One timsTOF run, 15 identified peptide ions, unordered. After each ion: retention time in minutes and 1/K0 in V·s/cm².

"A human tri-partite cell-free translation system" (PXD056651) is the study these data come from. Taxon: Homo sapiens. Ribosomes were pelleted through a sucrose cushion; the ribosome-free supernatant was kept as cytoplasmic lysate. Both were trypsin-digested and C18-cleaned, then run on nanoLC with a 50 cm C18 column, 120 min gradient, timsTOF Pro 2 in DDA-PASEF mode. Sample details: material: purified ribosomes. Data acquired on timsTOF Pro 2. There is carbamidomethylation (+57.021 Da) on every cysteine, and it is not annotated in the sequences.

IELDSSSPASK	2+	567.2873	28.9	0.882
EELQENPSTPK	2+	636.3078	21.2	0.928
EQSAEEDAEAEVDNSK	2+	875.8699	30.8	1.048
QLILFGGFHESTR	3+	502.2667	74.1	0.835
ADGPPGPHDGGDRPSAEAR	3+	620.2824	13.9	0.841
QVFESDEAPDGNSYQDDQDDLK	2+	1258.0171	52.1	1.218
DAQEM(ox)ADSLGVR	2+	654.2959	35.1	0.919
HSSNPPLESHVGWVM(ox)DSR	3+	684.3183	43.4	0.921
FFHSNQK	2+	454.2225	10.1	0.796
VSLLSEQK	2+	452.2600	34.4	0.788
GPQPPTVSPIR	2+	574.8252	45.5	0.877
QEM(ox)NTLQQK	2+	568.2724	10.1	0.886
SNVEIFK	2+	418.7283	40.2	0.763
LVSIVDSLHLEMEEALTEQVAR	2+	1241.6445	104.3	1.400
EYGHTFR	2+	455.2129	13.9	0.807